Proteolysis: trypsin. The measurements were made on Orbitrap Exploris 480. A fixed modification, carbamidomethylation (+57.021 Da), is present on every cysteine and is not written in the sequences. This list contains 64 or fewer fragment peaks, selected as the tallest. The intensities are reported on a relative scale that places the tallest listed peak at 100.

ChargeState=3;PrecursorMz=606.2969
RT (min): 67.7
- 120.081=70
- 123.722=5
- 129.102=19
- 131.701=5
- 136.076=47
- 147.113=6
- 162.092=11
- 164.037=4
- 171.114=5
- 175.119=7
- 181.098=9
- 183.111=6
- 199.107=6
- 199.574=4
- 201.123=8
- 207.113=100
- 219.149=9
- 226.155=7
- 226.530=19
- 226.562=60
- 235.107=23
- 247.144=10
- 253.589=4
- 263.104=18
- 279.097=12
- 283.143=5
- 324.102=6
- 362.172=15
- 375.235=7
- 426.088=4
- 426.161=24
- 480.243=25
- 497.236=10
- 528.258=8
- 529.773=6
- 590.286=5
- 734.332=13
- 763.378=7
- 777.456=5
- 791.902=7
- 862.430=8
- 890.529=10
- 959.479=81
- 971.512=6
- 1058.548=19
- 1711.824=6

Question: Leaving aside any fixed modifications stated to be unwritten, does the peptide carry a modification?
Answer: No, none.

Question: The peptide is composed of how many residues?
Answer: Residues: 15.

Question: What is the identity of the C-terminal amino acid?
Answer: Arginine (R).

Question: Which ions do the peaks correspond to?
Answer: y1 +R = 175.119 | y3 +TV = 375.235 | y6 +DED = 734.332 | y7 +K = 862.430 | y8 +P = 959.479 | y8²⁺ = 480.243 | y9 +V = 1058.548 | y9²⁺ = 529.773 | b2 +SF = 235.107 | y14-H2O = 1711.824 | a2 = 207.113 | internal-TV = 201.123 | internal-FV-CO = 219.149 | internal-PK = 226.155 | internal-FV = 247.144 | internal-DF = 263.104 | internal-YD = 279.097 | internal-DFV = 362.172 | F immonium = 120.081 | Y immonium = 136.076

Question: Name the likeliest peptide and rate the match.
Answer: SFYDFVVPKDEDTVR [99%]

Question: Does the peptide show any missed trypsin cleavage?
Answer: Missed sites: 1, after K9.

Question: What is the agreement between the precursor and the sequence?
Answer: Error in ppm: +0.5 (calculated m/z 606.2966).

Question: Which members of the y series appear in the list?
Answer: y1, y3, y6, y7, y8 and y9.